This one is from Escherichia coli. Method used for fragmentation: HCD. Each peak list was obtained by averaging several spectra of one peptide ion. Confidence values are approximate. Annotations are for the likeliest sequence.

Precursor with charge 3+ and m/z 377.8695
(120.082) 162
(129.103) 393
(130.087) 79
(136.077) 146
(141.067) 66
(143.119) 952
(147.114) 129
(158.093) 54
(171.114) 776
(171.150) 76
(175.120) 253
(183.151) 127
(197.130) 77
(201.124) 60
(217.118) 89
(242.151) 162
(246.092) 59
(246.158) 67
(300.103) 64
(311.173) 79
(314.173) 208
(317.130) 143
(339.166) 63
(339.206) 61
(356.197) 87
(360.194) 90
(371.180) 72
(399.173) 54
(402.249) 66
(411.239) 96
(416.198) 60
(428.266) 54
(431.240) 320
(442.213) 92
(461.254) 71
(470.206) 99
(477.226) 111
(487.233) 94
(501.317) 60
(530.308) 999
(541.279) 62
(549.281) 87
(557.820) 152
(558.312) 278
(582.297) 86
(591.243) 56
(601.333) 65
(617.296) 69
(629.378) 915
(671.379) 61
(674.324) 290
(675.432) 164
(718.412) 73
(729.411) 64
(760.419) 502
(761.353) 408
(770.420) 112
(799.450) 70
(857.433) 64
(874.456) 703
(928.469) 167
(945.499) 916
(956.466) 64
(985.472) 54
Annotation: a2 = 143.12, y1-NH3 = 158.09, b2 = 171.11, y1 = 175.12, b3 = 242.15, y2 = 246.16, b4-NH3 = 339.17, b4 = 356.20, y4 = 431.24, y5 = 530.31, y6 = 629.38
Proposed peptide: AVANM[Oxidation]VVNAAR - 0.99
Theoretical neutral mass: 1130.5866 Da
Intensity explained: 38%
Bonds covered: 8 of 10
Protein match: Sensor histidine kinase EnvZ (envZ, P0AEJ4)
Position in protein: 340-350